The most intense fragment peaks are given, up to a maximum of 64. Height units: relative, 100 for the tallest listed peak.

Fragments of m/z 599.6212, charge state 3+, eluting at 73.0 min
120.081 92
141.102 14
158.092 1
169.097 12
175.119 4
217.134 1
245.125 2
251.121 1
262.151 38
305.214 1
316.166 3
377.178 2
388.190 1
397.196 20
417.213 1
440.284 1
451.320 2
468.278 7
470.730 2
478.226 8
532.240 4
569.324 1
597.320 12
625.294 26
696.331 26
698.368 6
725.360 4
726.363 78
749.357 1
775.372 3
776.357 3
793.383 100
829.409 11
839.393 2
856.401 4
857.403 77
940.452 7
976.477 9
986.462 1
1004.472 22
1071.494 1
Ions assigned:
| m/z | ion |
|---|---|
| 793.383 | y7+ |
| 120.081 | imm(F) |
| 726.363 | b3+ |
| 857.403 | b4+ |
| 262.151 | y2+ |
| 696.331 | y6+ |
| 625.294 | y5+ |
| 1004.472 | b5+ |
| 397.196 | y7++ |
| 141.102 | int. PA-CO |
| 597.320 | b2+ |
| 169.097 | int. PA |
| 829.409 | a4+ |
| 976.477 | a5+ |
| 478.226 | y4+ |
| 940.452 | y8+ |
| 468.278 | b1+ |
| 698.368 | a3+ |
| 532.240 | int. PAFTD |
| 175.119 | y1+ |
| 775.372 | y7-H2O+ |
| 316.166 | int. FPA |
| 776.357 | y7-NH3+ |
| 470.730 | y8++ |
| 377.178 | y3+ |
| 245.125 | y2-NH3+ |
| 839.393 | b4-H2O+ |
| 158.092 | y1-NH3+ |
| 440.284 | a1+ |
| 1071.494 | y9+ |
| 305.214 | cleaved tag |
| 986.462 | b5-H2O+ |
| 417.213 | int. PAFT |
| 388.190 | y7-H2O++ |
| 569.324 | a2+ |
Match: [TMTpro]-YEEMFPAFTDSR (confident, 99%)
Modified residues: a TMTpro tag on the N-terminus
Explained intensity: 98%
Cleavages seen: 11 of 11
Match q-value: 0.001
Organism: Mus musculus
Neutral mass: 1795.842 Da

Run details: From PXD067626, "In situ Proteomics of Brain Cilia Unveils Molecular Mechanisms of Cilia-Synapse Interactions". The origin of the sample is Mus musculus. Conditions of this sample: extract: streptavidin-enriched biotinylated proteins; fraction: fraction 4. For digestion, trypsin was used. Fragmentation was carried out by HCD.